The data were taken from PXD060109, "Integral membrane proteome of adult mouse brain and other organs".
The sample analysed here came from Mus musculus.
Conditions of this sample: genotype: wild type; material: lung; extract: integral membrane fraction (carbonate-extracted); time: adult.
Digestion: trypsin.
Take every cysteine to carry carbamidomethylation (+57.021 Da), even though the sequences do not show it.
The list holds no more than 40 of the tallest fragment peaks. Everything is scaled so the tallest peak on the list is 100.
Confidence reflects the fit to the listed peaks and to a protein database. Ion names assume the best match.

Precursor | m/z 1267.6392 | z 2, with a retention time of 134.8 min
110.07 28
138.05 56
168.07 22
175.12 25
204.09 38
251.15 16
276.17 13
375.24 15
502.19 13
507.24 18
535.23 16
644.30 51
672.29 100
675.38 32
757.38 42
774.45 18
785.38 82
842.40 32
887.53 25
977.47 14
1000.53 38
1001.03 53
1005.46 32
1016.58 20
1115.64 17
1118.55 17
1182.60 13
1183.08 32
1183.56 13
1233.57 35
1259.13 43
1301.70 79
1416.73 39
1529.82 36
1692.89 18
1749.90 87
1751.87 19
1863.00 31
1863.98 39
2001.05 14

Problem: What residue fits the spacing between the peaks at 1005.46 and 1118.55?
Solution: Between the peaks lies a gap of 113.09, matching leucine or isoleucine (L/I), for which the residue mass is 113.08.

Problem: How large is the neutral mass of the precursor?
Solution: Evaluating 2 × (m/z − 1.00728) gives 2533.264 Da.

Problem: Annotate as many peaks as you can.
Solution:
175.12  y1 +R
276.17  y2 +T
375.24  y3 +V
675.38  y6 +NSV
774.45  y7 +V
887.53  y8 +L
1016.58  y9 +E
1115.64  y10 +V
1301.70  y12 +GE
1416.73  y13 +D
1529.82  y14 +L
1692.89  y15 +Y
1749.90  y16 +G
1863.00  y17 +L
1000.53  y18 2+ +H
535.23  b5
672.29  b6 +H
785.38  b7 +L
842.40  b8 +G
1005.46  b9 +Y
1118.55  b10 +L
1233.57  b11 +D
507.24  a5
644.30  a6
757.38  a7
977.47  a9
1259.13  precursor-NH3 2+
251.15  HL internal
502.19  CGFH internal
110.07  immonium H
1001.03  y18 2+ isotope

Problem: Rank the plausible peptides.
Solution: AVCGFHLGYLDGEVELVNSVVTR (almost certain, 99%)

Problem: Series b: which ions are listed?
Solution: b5, b6, b7, b8, b9, b10 and b11.